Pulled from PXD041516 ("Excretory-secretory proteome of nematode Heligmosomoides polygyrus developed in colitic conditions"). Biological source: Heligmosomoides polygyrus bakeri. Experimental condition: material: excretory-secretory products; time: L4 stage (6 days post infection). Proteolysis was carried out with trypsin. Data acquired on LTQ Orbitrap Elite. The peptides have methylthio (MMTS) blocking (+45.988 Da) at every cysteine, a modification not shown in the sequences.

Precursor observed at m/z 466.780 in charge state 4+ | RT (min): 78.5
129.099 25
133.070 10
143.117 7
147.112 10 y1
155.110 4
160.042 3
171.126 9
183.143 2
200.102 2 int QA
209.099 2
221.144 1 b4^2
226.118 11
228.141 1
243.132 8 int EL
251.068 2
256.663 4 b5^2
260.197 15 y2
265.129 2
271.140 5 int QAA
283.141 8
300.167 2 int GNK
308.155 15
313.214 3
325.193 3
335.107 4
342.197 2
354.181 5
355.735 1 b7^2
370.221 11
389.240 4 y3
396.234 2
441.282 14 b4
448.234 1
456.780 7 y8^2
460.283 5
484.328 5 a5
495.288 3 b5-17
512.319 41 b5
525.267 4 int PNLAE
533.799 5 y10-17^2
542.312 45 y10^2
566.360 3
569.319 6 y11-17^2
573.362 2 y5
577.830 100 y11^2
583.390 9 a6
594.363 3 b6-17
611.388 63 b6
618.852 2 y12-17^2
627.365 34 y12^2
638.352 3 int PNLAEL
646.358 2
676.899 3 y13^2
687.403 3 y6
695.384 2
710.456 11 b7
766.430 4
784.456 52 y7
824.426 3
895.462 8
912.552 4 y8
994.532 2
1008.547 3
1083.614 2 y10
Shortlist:
* KIQAAVVAGNKPNLAELK	secure, 99%
Formula: C83H146N24O24
Protein: Fatty-acid and retinol-binding protein 1 (HPBE_LOCUS23575, A0A183GLK6)
Position in protein: 115-132
Measured neutral mass: 1863.091 Da
Residues the ladder does not order: K1-A4, G9-N10, L14-A15